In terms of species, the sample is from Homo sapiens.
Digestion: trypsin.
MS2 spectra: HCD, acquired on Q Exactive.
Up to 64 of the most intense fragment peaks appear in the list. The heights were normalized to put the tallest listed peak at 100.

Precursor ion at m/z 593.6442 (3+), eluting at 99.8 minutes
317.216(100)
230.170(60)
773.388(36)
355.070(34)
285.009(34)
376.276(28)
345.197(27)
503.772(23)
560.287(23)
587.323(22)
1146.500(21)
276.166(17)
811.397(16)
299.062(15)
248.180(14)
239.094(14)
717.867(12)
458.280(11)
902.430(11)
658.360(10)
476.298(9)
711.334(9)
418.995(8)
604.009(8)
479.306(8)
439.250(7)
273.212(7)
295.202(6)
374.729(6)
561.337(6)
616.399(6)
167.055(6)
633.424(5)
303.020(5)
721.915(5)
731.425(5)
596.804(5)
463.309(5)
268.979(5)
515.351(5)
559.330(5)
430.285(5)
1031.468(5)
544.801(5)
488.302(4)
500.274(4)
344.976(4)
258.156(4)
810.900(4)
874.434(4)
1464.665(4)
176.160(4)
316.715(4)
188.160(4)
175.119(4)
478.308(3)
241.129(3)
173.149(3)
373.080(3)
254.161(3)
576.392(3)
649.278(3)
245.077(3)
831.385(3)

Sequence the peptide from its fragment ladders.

At charge 3+, a precursor m/z of 593.6442 gives a neutral mass of 1777.911 Da.

b ions: N-terminus first, starting mass one proton (1.007):
b1 345.197: +344.190 = D with the terminal +229.16
b2 458.280: +113.083 = L/I
b3 587.323: +129.043 = E
b4 658.360: +71.037 = A
b5 773.388: +115.028 = D
b6 902.430: +129.042 = E
b7 1031.468: +129.038 = E
b8 1146.500: +115.032 = D
Beyond the last b ion, up to the whole peptide (MH+, less water): 614.41 = an unread stretch

Partial sequence: [TMT6plex]-DLEADEED[614.41]. L = Leu or Ile.

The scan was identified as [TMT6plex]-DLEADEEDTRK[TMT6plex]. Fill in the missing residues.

The gap of 614.41 is TRK[TMT6plex], calculated 614.407.
Peptide mass: 1777.910 Da (calculated).

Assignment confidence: 0.99
Ion assignments:
317.216 y3++
230.170 tag ion
773.388 b5
376.276 y1
345.197 b1
503.772 y6++
587.323 b3
1146.500 b8
717.867 y10++
458.280 b2
902.430 b6
658.360 b4
439.250 y5++
374.729 y4++
616.399 y3-NH3
633.424 y3
731.425 y4-NH3
596.804 y8++
515.351 y2-NH3
559.330 a3
430.285 a2
1031.468 b7
258.156 TR internal
874.434 a6
245.077 DE internal